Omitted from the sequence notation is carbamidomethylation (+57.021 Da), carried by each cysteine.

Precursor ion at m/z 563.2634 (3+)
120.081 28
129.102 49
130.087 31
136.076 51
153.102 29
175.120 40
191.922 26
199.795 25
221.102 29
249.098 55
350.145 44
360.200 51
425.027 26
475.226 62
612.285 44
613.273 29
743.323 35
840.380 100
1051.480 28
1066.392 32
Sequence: (-17.03)-QHTFHTLPMHDANR
Probability correct: 0.99
Molecular formula: C73H106N24O21S; Monoisotopic mass: 1686.7685 Da; Mass error: -0.1 ppm; Intensity explained: 60%; Backbone bonds with an ion: 8 of 13; Protein match: Uncharacterized protein (LtaPh_1015100, A0A640KAA9); Taxon: Leishmania tarentolae; Observed mass: 1686.768 Da
Peak annotations: 175.120 -> y1; 360.200 -> y3; 475.226 -> y4; 612.285 -> y5; 743.323 -> y6; 840.380 -> y7; 249.098 -> b2; 350.145 -> b3; 221.102 -> a2; 120.081 -> Imm-F

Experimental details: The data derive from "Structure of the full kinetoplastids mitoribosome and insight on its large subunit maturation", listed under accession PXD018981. The study covers Leishmania tarentolae and Trypanosoma cruzi cruzi. Enzyme: trypsin. The mass spectrometer used was Q Exactive, with HCD as the fragmentation method.